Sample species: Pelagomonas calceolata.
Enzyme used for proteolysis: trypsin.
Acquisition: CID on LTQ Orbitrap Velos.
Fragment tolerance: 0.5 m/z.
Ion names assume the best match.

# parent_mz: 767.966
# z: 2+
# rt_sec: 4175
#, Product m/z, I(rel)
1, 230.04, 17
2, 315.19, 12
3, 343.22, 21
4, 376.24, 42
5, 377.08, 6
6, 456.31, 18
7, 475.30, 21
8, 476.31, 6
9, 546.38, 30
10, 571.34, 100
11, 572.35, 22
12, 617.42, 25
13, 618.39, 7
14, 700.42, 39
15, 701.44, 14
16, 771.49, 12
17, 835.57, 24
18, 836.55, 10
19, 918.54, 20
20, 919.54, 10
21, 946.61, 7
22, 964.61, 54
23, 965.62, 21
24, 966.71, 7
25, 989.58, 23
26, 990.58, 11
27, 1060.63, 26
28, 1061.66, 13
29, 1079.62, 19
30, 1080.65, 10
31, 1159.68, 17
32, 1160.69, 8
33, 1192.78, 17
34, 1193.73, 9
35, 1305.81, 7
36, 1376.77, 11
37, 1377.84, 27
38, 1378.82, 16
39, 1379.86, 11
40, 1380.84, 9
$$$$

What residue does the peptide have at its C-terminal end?
It is lysine (K).

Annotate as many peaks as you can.
a1+ (315.19) | b1+ (343.22) | y1+ (376.24) | y1+ isotope (377.08) | b2+ (456.31) | y2+ (475.30) | y2+ isotope (476.31) | y3+ (546.38) | b3+ (571.34) | b3+ isotope (572.35) | y4+ (617.42) | y4+ isotope (618.39) | b4+ (700.42) | b4+ isotope (701.44) | b5+ (771.49) | y6+ (835.57) | y6+ isotope (836.55) | b6+ (918.54) | b6+ isotope (919.54) | y7-H2O+ (946.61) | y7+ (964.61) | y7+ isotope (965.62) | b7+ (989.58) | b7+ isotope (990.58) | b8+ (1060.63) | b8+ isotope (1061.66) | y8+ (1079.62) | y8+ isotope (1080.65) | b9+ (1159.68) | b9+ isotope (1160.69) | y9+ (1192.78) | y9+ isotope (1193.73)

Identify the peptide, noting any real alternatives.
1. [TMT6plex]-LLDEAFAAVK[TMT6plex] (0.99)

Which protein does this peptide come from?
Uncharacterized protein (PECAL_3P27760, A0A8J2SHL4), residues 715 to 724.

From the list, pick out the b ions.
b1, b2, b3, b4, b5, b6, b7, b8 and b9.